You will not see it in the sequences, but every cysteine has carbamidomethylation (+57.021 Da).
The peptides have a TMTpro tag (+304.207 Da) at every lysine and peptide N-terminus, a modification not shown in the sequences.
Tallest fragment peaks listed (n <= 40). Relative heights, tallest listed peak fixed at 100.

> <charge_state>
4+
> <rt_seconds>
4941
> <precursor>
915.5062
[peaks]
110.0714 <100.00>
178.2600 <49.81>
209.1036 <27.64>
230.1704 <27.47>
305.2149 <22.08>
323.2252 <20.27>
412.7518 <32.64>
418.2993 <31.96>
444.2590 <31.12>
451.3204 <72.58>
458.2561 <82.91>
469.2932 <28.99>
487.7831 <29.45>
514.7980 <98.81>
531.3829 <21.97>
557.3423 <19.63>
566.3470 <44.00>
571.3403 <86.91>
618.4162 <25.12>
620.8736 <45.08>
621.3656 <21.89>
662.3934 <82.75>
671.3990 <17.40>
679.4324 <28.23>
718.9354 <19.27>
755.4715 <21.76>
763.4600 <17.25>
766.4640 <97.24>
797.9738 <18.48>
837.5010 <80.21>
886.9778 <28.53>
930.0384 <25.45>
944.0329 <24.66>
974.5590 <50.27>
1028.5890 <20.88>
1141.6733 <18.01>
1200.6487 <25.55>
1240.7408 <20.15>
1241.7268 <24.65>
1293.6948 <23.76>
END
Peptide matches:
#1 LLSHCLLVTLASHHPADFTPAVHASLDK	secure
Mods: only the fixed ones; Elemental formula: C153[13C]14H266N40[15N]4O45S; Calculated monoisotopic mass: 3657.9951 Da; Precursor error: +0.2 ppm; Observed mass: 3657.996 Da
Peak labels:
451.3204: y1
566.3470: y2
679.4324: y3
766.4640: y4
837.5010: y5
974.5590: y6
487.7831: y6^2
1241.7268: y9
621.3656: y9^2
886.9778: y14^2
418.2993: b1
531.3829: b2
618.4162: b3
755.4715: b4
458.2561: b5^2
1028.5890: b6
514.7980: b6^2
1141.6733: b7
571.3403: b7^2
1240.7408: b8
620.8736: b8^2
671.3990: b9^2
763.4600: b11^2
944.0329: b14^2
1293.6948: b21^2
718.9354: b10-H2O^2
797.9738: b12-H2O^2
1200.6487: b19-H2O^2
209.1036: int(HA)
110.0714: Imm-H
305.2149: whole tag

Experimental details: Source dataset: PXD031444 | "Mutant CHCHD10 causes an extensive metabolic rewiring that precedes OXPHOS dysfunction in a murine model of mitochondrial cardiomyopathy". The biological source of the sample is Mus musculus. Conditions of this sample: material: heart. Digestion of the proteins employed trypsin. Instrument = Orbitrap Fusion Lumos; fragmentation = HCD.